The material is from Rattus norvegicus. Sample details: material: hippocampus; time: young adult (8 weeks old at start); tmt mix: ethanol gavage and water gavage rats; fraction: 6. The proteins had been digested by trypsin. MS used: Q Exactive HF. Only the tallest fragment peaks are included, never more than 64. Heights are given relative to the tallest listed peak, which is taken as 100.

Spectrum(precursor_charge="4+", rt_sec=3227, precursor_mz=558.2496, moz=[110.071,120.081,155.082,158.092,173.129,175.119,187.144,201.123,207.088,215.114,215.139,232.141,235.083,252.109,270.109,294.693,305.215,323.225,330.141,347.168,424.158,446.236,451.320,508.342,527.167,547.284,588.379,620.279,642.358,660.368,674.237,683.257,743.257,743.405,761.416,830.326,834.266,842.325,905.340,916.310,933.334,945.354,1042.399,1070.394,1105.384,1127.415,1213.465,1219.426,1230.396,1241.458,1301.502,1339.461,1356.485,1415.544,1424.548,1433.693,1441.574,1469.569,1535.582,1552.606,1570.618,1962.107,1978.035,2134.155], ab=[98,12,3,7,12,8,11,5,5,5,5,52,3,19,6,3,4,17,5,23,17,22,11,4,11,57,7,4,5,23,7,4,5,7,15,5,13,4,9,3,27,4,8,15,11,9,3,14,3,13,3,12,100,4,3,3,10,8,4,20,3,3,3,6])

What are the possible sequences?
HNC[Carbamidomethyl]DFC[Carbamidomethyl]VHGNDITLTVDGR
Match probability: 99%

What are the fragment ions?
imm(H) (110.071), imm(F) (120.081), y1-NH3 (158.092), internal TV-CO (173.129), y1 (175.119), internal IT-CO (187.144), internal TV (201.123), y2-NH3 (215.114), internal IT (215.139), y2 (232.141), b2-NH3 (235.083), b2 (252.109), y3-NH3 (330.141), y3 (347.168), internal HGND (424.158), y4 (446.236), b4 (527.167), y5 (547.284), y6-H2O (642.358), y6 (660.368), b5 (674.237), y7-H2O (743.405), y7 (761.416), b6 (834.266), a7 (905.340), b7-NH3 (916.310), b7 (933.334), a8 (1042.399), b8 (1070.394), b9 (1127.415), a10 (1213.465), b10 (1241.458), b11-NH3 (1339.461), b11 (1356.485), a12 (1441.574), b12 (1469.569), b13-H2O (1552.606), b13 (1570.618)

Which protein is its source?
Ethanolamine-phosphate cytidylyltransferase (Pcyt2, O88637), residues 105 to 123.